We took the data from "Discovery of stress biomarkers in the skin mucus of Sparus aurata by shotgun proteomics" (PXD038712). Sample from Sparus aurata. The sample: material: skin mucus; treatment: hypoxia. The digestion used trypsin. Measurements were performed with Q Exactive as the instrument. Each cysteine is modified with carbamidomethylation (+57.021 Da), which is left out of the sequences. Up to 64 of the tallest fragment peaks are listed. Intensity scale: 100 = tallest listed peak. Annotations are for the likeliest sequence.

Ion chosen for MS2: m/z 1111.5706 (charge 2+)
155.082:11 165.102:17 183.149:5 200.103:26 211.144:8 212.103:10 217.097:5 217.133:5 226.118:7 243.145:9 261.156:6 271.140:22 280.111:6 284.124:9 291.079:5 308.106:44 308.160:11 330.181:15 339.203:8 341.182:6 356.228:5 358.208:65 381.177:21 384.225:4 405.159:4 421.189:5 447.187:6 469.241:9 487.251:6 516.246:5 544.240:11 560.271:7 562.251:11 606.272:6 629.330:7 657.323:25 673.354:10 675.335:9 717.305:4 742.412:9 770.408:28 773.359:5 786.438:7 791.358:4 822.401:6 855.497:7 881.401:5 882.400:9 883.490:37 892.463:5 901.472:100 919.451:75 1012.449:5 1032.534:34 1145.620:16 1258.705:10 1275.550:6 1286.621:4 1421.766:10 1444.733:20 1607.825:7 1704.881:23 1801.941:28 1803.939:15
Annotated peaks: {"155.082": "internal PG", "183.149": "internal LP-CO", "211.144": "internal LP", "212.103": "internal PN", "243.145": "y(2)-H2O", "261.156": "y(2)", "280.111": "a(2)", "284.124": "internal PGE", "308.106": "b(2)", "341.182": "y(3)-NH3", "358.208": "y(3)", "381.177": "internal PPGE", "421.189": "b(3)", "447.187": "internal PGEY", "469.241": "y(4)-H2O", "487.251": "y(4)", "544.240": "internal PPGEY", "560.271": "internal PGEYL", "562.251": "internal PSTFE", "657.323": "internal PPGEYL", "673.354": "internal PGEYLI", "822.401": "y(7)", "892.463": "y(16)-H2O++", "901.472": "y(16)++", "919.451": "y(8)", "1032.534": "y(9)", "1145.620": "y(10)", "1258.705": "y(11)", "1421.766": "y(12)", "1607.825": "y(14)", "1704.881": "y(15)", "1801.941": "y(16)"}
Top hit: FCLPPGEYLILPSTFEPNK
P(correct): 45%
Other possibilities: FCLPPGEYLIIPSTFEPNK (45%)
These differ only by I and L, which have the same mass.